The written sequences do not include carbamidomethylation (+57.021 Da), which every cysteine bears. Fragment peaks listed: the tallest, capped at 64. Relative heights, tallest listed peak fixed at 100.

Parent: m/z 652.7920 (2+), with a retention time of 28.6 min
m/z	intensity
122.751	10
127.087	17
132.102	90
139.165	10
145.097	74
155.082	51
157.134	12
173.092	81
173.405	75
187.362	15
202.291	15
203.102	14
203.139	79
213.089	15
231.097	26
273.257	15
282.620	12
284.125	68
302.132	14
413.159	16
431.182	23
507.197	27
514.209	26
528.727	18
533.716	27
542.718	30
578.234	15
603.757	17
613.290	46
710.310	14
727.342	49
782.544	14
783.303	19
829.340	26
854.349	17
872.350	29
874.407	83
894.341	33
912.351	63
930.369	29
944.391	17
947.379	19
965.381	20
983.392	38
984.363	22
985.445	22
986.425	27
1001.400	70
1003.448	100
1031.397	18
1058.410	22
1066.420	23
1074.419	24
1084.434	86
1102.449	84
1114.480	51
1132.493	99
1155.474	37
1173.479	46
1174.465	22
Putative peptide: ATEEFNHDGTAL (near certain)
Mods: none | Molecular formula: C55H81N15O22 | Calculated monoisotopic mass: 1303.5681 Da | Precursor error: +1.1 ppm | Bond coverage: 10 of 11 | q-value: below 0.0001 | Protein: LL-diaminopimelate aminotransferase (dapL, A0A0D8FVU1) | Organism: Ferrimicrobium acidiphilum | Neutral mass: 1303.569 Da | Residues whose order the peaks leave open: A1-T2
Peak labels: 132.102 y1; 203.139 y2; 613.290 y6; 727.342 y7; 874.407 y8; 1003.448 y9; 1132.493 y10; 173.092 b2; 302.132 b3; 431.182 b4; 578.234 b5; 829.340 b7; 944.391 b8; 1001.400 b9; 1102.449 b10; 1173.479 b11; 710.310 y7-NH3; 985.445 y9-H2O; 986.425 y9-NH3; 1114.480 y10-H2O; 155.082 b2-H2O; 284.125 b3-H2O; 413.159 b4-H2O; 983.392 b9-H2O; 984.363 b9-NH3; 1084.434 b10-H2O; 542.718 b10-H2O(2+); 1155.474 b11-H2O; 145.097 a2; 203.102 int(TE-CO); 213.089 int(TE-H2O); 231.097 int(TE)

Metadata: The sample was prepared from Ferrimicrobium acidiphilum DSM 19497. Proteolytic enzyme: trypsin. Spectra were recorded on Orbitrap Fusion using HCD fragmentation.